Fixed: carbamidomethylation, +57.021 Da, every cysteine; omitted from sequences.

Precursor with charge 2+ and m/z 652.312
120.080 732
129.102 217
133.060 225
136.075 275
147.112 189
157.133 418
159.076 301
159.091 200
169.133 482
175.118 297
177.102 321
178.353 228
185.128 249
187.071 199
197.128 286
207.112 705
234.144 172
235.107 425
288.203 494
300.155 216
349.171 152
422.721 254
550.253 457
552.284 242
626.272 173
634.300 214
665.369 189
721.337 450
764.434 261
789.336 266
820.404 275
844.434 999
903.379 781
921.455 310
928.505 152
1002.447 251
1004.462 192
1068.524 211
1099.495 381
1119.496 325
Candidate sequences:
1. ALDCPCIADLR - 90%
Elemental formula: C53H90N16O18S2
Backbone bonds with an ion: 5 of 10
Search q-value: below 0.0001
Order taken from the database: A1-L2, P5-D9
Marked peaks: 157.133 [a2], 175.118 [y1], 185.128 [b2], 288.203 [y2], 300.155 [b3], 422.721 [y7(2+)], 844.434 [y7], 1004.462 [y8], 1119.496 [y9]
Probable co-eluting peptide: SFFTVSGEVDSK/2 at m/z 651.82, with 147.112 [y1], 234.144 [y2], 235.107 [b2], 349.171 [y3], 634.300 [y6], 721.337 [y7], 820.404 [y8], 921.455 [y9], 1068.524 [y10]

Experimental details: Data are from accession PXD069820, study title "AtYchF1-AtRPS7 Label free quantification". The sample was taken from Arabidopsis thaliana. Conditions of this sample: material: whole seedlings; time: 11 days old. Protease for the digest: trypsin. These are HCD spectra acquired on Orbitrap Fusion Lumos.